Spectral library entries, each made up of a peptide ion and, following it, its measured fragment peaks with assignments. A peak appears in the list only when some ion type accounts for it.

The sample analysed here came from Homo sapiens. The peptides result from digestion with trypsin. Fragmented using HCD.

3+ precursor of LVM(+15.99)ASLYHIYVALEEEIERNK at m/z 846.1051
110.071 11 immonium H
136.076 9 immonium Y
185.165 100 a2
213.160 54 b2
219.079 9 internal M(+15.99)A
301.131 8 internal YH
360.195 47 b3
466.246 7 b8(2+)
500.261 8 b5-H2O
522.787 12 b9(2+)
546.300 7 y4
580.308 8 y9(2+)
615.827 16 y10(2+)
653.855 7 b11(2+)
689.378 13 b12(2+)
775.389 23 y19(3+)
788.430 18 y6
871.956 31 y14(2+)
917.469 24 y7
931.487 8 b8
953.486 17 y15(2+)
953.992 26 y15(2+) isotope
1046.509 40 y8
1053.546 38 y17(2+)
1089.066 59 y18(2+)
1159.588 19 y9
1162.582 64 y19(2+)
Reliability: 99%

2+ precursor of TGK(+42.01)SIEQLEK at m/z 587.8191
126.091 57 immonium K(ac)-NH3
129.102 12 y1-H2O
130.086 8 y1-NH3
131.081 3 a2
143.118 11 immonium K(ac)
147.113 10 y1
159.076 3 b2
228.134 3 internal GK(+42.01)
240.098 2 internal EQ-H2O
242.148 1 internal QL
243.134 1 internal IE
258.108 3 internal EQ
258.145 13 y2-H2O
276.154 6 y2
311.171 8 b3-H2O
315.166 1 y5-NH3(2+)
329.182 39 b3
371.191 7 internal IEQ
389.238 10 y3
398.204 6 b4-H2O
416.212 3 b4
458.225 3 internal SIEQ
499.286 3 y4-H2O
500.276 6 y4-NH3
508.786 13 y8(2+)
517.295 10 y4
537.287 2 y9(2+)
578.813 9 precursor-H2O(2+)
628.327 3 y5-H2O
646.342 24 y5
759.423 26 y6
828.444 6 y7-H2O
846.455 100 y7
1016.570 14 y8
1073.572 3 y9
Reliability: 98%

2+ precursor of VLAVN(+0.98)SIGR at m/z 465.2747
112.087 4 immonium R-NH3
143.118 13 internal AV-CO
157.133 8 internal LA-CO
158.092 5 y1-NH3
171.113 6 internal AV
173.128 15 internal SI-CO
175.119 23 y1
185.130 9 internal LA
185.165 100 a2
201.123 13 internal SI
213.160 65 b2
284.196 23 b3
345.225 4 y3
432.256 56 y4
530.256 4 y5-NH3
547.283 66 y5
646.352 30 y6
Reliability: 99%

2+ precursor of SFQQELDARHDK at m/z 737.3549
101.071 48 immonium Q
120.081 14 immonium F
129.102 4 y1-H2O
147.113 12 y1
207.113 100 a2
235.107 33 b2
257.124 16 internal QQ
262.140 9 y2
276.135 7 internal FQ
363.166 26 b3
399.199 14 y3
491.225 14 b4
547.765 10 y9-NH3(2+)
555.302 7 y4
556.284 15 y9(2+)
611.300 23 y10-H2O(2+)
611.797 46 y10-NH3(2+)
620.313 26 y10(2+)
626.337 43 y5
664.302 13 b11(2+)
693.846 17 y11(2+)
728.354 19 precursor-H2O(2+)
728.847 53 precursor-NH3(2+)
741.365 37 y6
854.446 53 y7
966.457 7 y8-NH3
983.492 51 y8
1075.507 11 b9
1093.531 8 y9-H2O
1094.513 21 y9-NH3
1111.544 52 y9
1222.587 18 y10-NH3
1239.603 27 y10
1327.604 7 b11
Reliability: 99%